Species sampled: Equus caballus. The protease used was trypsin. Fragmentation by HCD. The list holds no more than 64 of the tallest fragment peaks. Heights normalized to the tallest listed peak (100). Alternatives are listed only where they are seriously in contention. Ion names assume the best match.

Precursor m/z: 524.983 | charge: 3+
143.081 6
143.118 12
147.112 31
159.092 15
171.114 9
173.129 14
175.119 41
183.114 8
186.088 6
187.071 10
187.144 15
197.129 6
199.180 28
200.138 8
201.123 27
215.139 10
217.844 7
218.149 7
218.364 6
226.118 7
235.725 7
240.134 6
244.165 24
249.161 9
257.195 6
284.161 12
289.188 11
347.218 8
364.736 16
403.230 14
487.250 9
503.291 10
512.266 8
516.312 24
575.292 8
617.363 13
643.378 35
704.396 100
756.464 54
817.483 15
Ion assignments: y(1) +K at 147.112, y(2) +A at 218.149, y(3) +A at 289.188, y(4) +N at 403.230, y(5) +L at 516.312, y(6) +T at 617.363, y(7) +S at 704.396, y(8) +I at 817.483, b(2) +KK at 257.195, b(6) at 643.378, b(7) +L at 756.464, y(2)-H2O at 200.138, y(2)-NH3 at 201.123, b(5)-NH3^2+ at 249.161, int. AA at 143.081, int. LG-CO at 143.118, int. LG at 171.114, int. NA at 186.088, int. GE at 187.071, int. TL-CO at 187.144, int. TL-H2O at 197.129, int. TL at 215.139
Candidate: KKSLGELISTLNAAK (0.99)
Elemental formula: C69H125N19O22; Protein: Triosephosphate isomerase (TPI1, F6TZS9)